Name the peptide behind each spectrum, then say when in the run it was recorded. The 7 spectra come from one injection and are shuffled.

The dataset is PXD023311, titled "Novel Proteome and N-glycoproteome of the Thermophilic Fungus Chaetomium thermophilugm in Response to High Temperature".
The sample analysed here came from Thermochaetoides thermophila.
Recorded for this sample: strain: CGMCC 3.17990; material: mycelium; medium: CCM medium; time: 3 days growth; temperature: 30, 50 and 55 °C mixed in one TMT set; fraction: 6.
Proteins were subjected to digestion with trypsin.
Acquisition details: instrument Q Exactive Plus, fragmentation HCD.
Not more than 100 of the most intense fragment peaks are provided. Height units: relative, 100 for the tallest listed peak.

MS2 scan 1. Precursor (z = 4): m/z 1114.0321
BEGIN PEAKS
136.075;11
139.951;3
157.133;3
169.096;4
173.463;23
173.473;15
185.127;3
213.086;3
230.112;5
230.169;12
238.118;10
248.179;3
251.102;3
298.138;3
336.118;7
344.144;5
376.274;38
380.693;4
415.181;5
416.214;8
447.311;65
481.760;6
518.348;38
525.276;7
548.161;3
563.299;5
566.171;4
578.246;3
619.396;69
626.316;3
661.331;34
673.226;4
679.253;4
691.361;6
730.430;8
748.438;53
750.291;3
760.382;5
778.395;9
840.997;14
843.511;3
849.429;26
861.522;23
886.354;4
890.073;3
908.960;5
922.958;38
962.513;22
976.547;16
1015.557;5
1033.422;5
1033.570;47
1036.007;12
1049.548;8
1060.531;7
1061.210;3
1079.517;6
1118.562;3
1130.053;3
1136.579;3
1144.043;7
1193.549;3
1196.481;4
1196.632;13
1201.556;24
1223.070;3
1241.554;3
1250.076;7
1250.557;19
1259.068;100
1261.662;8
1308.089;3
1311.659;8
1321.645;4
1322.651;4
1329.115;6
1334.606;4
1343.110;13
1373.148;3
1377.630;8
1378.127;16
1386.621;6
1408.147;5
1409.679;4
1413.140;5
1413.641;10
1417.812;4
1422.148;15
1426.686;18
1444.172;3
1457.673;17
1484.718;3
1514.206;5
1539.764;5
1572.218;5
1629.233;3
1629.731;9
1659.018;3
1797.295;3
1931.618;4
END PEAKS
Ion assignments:
mz,ion
376.274,y1 +K[+229.1629]
447.311,y2 +A
518.348,y3 +A
619.396,y4 +T
748.438,y5 +E
861.522,y6 +L
976.547,y7 +D
1033.570,y8 +G
1196.632,y9 +Y
1311.659,y10 +D
1426.686,y11 +D
1539.764,y12 +L
563.299,b3 +[+229.1629]-GFE
691.361,b5 +GA
778.395,b6 +S
849.429,b7 +A
962.513,b8 +I
1049.548,b9 +S
1136.579,b10 +S
1321.645,b12 +NA
1484.718,b13 +Y
922.958,b16++ +FGR
1036.007,b18++ +PE
1079.517,b19++ +S
1144.043,b20++ +E
1201.556,b21++ +D
1259.068,b22++ +D
1343.110,b24++ +PA
1386.621,b25++ +S
1422.148,b26++ +A
1457.673,b27++ +A
1514.206,b28++ +L
1629.233,b30++ +DD
730.430,y5-H2O
843.511,y6-H2O
1015.557,y8-H2O
760.382,b6-H2O
1118.562,b10-H2O
1250.557,b22-NH3++
1334.606,b24-NH3++
1377.630,b25-H2O++
1378.127,b25-NH3++
1413.140,b26-H2O++
1413.641,b26-NH3++
157.133,int. AI-CO
169.096,int. PA
185.127,int. AI
213.086,int. DP
230.112,int. ASA
336.118,int. DYG
344.144,int. LDD
415.181,int. ALDD
673.226,int. PESEDD
136.075,imm. Y
230.169,intact tag
1322.651,b12 13C
1629.731,b30++ 13C
Matches:
1. [+229.1629]-GFEGASAISSNAYFGRPESEDDPASAALDDYGDLETAAK[+229.1629] (high)
RT: 30.2 min

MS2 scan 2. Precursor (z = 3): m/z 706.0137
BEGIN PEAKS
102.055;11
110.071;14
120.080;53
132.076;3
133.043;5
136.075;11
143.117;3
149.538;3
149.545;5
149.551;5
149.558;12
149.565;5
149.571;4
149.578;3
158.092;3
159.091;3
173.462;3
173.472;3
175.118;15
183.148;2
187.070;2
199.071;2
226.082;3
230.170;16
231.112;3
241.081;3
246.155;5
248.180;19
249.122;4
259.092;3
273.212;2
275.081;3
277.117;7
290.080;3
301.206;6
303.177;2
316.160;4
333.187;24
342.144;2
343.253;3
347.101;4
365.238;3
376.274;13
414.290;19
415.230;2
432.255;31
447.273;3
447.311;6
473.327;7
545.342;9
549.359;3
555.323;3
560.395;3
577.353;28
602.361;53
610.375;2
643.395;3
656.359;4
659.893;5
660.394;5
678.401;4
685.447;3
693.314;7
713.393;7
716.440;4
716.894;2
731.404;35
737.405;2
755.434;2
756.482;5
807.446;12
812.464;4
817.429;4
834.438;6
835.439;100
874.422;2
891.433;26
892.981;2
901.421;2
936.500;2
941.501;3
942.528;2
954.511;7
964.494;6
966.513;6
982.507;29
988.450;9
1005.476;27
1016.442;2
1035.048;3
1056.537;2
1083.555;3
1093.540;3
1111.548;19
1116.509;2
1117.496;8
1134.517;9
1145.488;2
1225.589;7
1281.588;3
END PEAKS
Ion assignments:
mz,ion
175.118,y1 +R
246.155,y2 +A
333.187,y3 +S
432.255,y4 +V
545.342,y5 +I
602.361,y6 +G
731.404,y7 +E
891.433,y8 +C[+57.0215]
1005.476,y9 +N
1134.517,y10 +E
1281.588,y11 +F
301.206,b1 +[+229.1629]-A
414.290,b2 +L
577.353,b3 +Y
835.439,b5 +EE
982.507,b6 +F
1111.548,b7 +E
1225.589,b8 +N
158.092,y1-NH3
316.160,y3-NH3
415.230,y4-NH3
713.393,y7-H2O
988.450,y9-NH3
1116.509,y10-H2O
1117.496,y10-NH3
817.429,b5-H2O
964.494,b6-H2O
1093.540,b7-H2O
273.212,a1
549.359,a3
807.446,a5
954.511,a6
1083.555,a7
187.070,int. EG
241.081,int. EE-H2O
249.122,int. EF-CO
259.092,int. EE
275.081,int. NC[+57.0215]
277.117,int. EF
290.080,int. C[+57.0215]E
347.101,int. C[+57.0215]EG
102.055,imm. E
120.080,imm. F
133.043,imm. C(cam)
136.075,imm. Y
230.170,intact tag
Matches:
1. [+229.1629]-ALYEEFENC[+57.0215]EGIVSAR (high)
RT: 27.9 min

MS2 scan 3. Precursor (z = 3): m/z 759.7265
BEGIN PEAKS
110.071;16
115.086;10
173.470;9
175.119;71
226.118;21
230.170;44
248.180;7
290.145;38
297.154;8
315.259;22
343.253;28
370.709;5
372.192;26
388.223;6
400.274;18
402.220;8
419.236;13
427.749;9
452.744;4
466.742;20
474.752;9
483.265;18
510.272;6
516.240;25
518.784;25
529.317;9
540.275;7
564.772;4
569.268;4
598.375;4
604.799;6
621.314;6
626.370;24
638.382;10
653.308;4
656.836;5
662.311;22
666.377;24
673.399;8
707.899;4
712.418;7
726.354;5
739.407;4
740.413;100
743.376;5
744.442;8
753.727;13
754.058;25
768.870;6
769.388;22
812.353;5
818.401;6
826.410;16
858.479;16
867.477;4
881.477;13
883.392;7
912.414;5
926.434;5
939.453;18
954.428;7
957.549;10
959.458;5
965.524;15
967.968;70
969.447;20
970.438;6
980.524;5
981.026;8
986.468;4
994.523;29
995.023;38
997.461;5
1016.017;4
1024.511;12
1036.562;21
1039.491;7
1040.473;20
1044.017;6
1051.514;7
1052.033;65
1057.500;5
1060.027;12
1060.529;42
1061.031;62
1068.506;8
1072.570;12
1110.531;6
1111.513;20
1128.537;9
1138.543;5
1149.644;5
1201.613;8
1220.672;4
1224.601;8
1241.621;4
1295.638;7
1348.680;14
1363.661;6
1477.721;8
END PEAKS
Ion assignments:
mz,ion
175.119,y1 +R
290.145,y2 +D
516.240,y4 +PE
743.376,y6 +AR
372.192,y6++
986.468,y9 +GGE
1057.500,y10 +A
1128.537,y11 +A
564.772,y11++
1241.621,y12 +L
621.314,y12++
656.836,y13++ +A
769.388,y15++ +PQ
826.410,y16++ +N
939.453,y18++ +PE
967.968,y19++ +G
343.253,b1 +[+229.1629]-I
400.274,b2 +G
626.370,b4 +PE
740.413,b5 +N
965.524,b7 +PQ
1036.562,b8 +A
1149.644,b9 +L
1220.672,b10 +A
881.477,b16++
994.523,b18++ +PE
1052.033,b19++ +D
726.354,y6-NH3
912.414,y8-NH3
1039.491,y10-H2O
1040.473,y10-NH3
1110.531,y11-H2O
1111.513,y11-NH3
1224.601,y12-NH3
1295.638,y13-NH3
959.458,y19-NH3++
315.259,a1
598.375,a4
712.418,a5
753.727,precursor-H2O+++
754.058,precursor-NH3+++
226.118,int. PQ
297.154,int. PQA
230.170,intact tag
995.023,b18++ 13C
Matches:
1. [+229.1629]-IGPENPQALAAGGEARPEDR (high)
RT: 16.1 min

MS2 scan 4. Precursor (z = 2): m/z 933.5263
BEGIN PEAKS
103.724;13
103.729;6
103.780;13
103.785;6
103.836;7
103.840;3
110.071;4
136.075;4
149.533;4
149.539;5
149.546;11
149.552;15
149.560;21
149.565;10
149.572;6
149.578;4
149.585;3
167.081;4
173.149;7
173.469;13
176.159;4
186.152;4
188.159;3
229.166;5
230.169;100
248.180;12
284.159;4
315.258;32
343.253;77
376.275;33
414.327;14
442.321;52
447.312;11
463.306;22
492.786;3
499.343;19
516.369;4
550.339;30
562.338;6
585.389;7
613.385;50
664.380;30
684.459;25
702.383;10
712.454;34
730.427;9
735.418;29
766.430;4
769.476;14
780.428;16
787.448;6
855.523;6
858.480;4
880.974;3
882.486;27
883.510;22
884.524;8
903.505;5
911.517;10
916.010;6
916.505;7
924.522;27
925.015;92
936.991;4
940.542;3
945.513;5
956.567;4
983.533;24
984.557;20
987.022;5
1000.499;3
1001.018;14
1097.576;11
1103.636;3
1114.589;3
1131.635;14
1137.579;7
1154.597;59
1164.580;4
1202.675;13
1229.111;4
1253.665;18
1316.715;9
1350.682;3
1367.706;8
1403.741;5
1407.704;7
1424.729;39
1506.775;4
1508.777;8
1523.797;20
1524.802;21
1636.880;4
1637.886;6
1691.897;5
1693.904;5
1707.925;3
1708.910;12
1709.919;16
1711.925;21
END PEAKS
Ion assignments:
mz,ion
376.275,y1 +K[+229.1629]
463.306,y2 +S
550.339,y3 +S
664.380,y4 +N
735.418,y5 +A
882.486,y6 +F
983.533,y7 +T
1097.576,y8 +N
1154.597,y9 +G
1253.665,y10 +V
1367.706,y11 +N
1424.729,y12 +G
1523.797,y13 +V
343.253,b1 +[+229.1629]-L
442.321,b2 +V
499.343,b3 +G
613.385,b4 +N
712.454,b5 +V
769.476,b6 +G
883.510,b7 +N
984.557,b8 +T
1131.635,b9 +F
1202.675,b10 +A
1316.715,b11 +N
1403.741,b12 +S
1137.579,y9-NH3
1350.682,y11-NH3
1407.704,y12-NH3
1506.775,y13-NH3
315.258,a1
414.327,a2
585.389,a4
684.459,a5
855.523,a7
956.567,a8
1103.636,a9
924.522,precursor-H2O++
925.015,precursor-NH3++
230.169,intact tag
1524.802,y13 13C
Matches:
1. [+229.1629]-LVGNVGNTFANSSK[+229.1629] (high)
RT: 22.3 min

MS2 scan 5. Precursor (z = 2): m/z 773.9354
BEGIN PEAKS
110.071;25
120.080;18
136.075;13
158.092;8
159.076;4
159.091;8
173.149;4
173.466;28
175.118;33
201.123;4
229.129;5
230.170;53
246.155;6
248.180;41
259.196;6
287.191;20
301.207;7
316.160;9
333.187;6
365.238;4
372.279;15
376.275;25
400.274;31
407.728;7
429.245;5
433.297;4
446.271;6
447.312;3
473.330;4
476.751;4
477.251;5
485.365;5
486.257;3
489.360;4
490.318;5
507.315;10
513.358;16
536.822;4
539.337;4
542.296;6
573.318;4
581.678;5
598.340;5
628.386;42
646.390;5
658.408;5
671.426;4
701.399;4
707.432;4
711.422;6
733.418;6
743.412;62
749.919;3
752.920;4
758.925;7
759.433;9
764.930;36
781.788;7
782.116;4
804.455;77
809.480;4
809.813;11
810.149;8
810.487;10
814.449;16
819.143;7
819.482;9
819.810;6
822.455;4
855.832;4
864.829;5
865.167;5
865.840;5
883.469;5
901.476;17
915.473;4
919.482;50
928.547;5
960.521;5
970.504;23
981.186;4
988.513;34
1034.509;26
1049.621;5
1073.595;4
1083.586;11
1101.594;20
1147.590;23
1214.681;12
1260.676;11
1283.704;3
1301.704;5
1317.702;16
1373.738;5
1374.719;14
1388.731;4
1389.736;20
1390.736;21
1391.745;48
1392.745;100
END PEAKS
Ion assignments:
mz,ion
175.118,y1 +R
246.155,y2 +A
333.187,y3 +S
446.271,y4 +L
646.390,y6 +SI
733.418,y7 +S
804.455,y8 +A
919.482,y9 +D
1034.509,y10 +D
1147.590,y11 +I
1260.676,y12 +L
287.191,b1 +[+229.1629]-G
400.274,b2 +L
513.358,b3 +I
628.386,b4 +D
743.412,b5 +D
814.449,b6 +A
901.476,b7 +S
988.513,b8 +S
1101.594,b9 +I
1214.681,b10 +L
1301.704,b11 +S
158.092,y1-NH3
229.129,y2-NH3
316.160,y3-NH3
429.245,y4-NH3
883.469,b7-H2O
970.504,b8-H2O
1083.586,b9-H2O
1283.704,b11-H2O
259.196,a1
372.279,a2
485.365,a3
960.521,a8
1073.595,a9
764.930,precursor-H2O++
159.076,int. AS
201.123,int. SI
230.170,intact tag
Matches:
1. [+229.1629]-GLIDDASSILSAR (high)
RT: 30.6 min

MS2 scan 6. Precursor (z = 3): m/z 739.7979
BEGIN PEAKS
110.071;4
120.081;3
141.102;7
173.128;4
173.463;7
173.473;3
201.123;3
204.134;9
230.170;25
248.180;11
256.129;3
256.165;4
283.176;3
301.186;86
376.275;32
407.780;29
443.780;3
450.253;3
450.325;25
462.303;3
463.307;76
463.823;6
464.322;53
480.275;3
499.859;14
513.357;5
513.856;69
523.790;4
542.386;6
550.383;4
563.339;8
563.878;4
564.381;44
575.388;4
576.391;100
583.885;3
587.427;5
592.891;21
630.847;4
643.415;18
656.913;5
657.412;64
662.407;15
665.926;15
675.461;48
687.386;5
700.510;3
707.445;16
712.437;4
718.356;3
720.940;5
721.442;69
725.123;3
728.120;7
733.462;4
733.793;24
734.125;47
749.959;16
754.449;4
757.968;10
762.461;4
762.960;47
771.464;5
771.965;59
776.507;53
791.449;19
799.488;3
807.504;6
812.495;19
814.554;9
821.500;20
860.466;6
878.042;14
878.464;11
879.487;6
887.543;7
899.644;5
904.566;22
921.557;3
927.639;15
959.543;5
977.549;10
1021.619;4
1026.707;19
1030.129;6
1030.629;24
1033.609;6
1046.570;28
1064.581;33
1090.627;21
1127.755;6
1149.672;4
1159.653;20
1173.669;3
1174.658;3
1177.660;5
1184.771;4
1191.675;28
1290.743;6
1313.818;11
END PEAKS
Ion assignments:
mz,ion
376.275,y1 +K[+229.1629]
463.307,y2 +S
576.391,y3 +L
675.461,y4 +V
776.507,y5 +T
904.566,y6 +Q
1033.609,y7 +E
1090.627,y8 +G
1191.675,y9 +T
1290.743,y10 +V
587.427,b1 +[+229.1629]-K[+229.1629]
700.510,b2 +L
814.554,b3 +N
407.780,b3++
927.639,b4 +L
464.322,b4++
1026.707,b5 +V
513.856,b5++
1127.755,b6 +T
564.381,b6++
1184.771,b7 +G
592.891,b7++
1313.818,b8 +E
657.412,b8++
721.442,b9++ +Q
771.965,b10++ +T
821.500,b11++ +V
878.042,b12++ +L
921.557,b13++ +S
887.543,y6-NH3
443.780,y6-H2O++
1173.669,y9-H2O
1174.658,y9-NH3
583.885,b7-H2O++
712.437,b9-H2O++
762.960,b10-H2O++
812.495,b11-H2O++
899.644,a4
733.793,precursor-H2O+++
734.125,precursor-NH3+++
173.128,int. VT-CO
201.123,int. VT
230.170,intact tag
Matches:
1. [+229.1629]-K[+229.1629]LNLVTGEQTVLSK[+229.1629] (high)
RT: 24.0 min

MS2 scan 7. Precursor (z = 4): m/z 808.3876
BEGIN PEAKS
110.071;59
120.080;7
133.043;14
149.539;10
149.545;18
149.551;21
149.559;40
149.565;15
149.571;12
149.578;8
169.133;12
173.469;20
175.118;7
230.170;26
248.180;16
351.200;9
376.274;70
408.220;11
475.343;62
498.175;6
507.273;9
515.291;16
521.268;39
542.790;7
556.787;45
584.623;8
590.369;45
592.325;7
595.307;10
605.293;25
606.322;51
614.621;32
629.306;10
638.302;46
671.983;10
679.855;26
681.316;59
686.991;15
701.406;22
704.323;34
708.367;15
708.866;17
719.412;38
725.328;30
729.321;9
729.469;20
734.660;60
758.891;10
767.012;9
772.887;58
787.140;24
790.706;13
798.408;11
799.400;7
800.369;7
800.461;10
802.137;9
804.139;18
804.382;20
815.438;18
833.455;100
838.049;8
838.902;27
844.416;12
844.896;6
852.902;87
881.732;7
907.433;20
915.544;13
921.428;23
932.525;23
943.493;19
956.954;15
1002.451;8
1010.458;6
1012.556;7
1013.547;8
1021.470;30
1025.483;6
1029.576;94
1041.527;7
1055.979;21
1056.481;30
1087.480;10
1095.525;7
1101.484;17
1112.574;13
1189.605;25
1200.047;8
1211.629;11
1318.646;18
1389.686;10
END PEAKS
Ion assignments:
mz,ion
376.274,y1 +K[+229.1629]
475.343,y2 +V
590.369,y3 +D
719.412,y4 +E
833.455,y5 +N
932.525,y6 +V
1029.576,y7 +P
515.291,y7++
1189.605,y8 +C[+57.0215]
595.307,y8++
1318.646,y9 +E
1389.686,y10 +A
1010.458,y15++
351.200,b3++ +[+229.1629]-RWE
815.438,b4 +N
408.220,b4++
1041.527,b6 +PE
521.268,b6++
1112.574,b7 +A
556.787,b7++
1211.629,b8 +V
606.322,b8++
679.855,b9++ +F
708.367,b10++ +G
772.887,b11++ +E
852.902,b12++ +C[+57.0215]
921.428,b13++ +H
614.621,b13+++
956.954,b14++ +A
638.302,b14+++
1021.470,b15++ +E
681.316,b15+++
1101.484,b16++ +C[+57.0215]
734.660,b16+++
767.012,b17+++ +P
838.049,b19+++ +VN
701.406,y4-H2O
1012.556,y7-NH3
1200.047,y19-NH3++
798.408,b4-NH3
804.139,precursor-NH3++++
498.175,int. EC[+57.0215]HA
110.071,imm. H
120.080,imm. F
133.043,imm. C(cam)
230.170,intact tag
708.866,b10++ 13C
Matches:
1. [+229.1629]-RWENPEAVFGEC[+57.0215]HAEC[+57.0215]PVNEDVK[+229.1629] (high)
RT: 21.8 min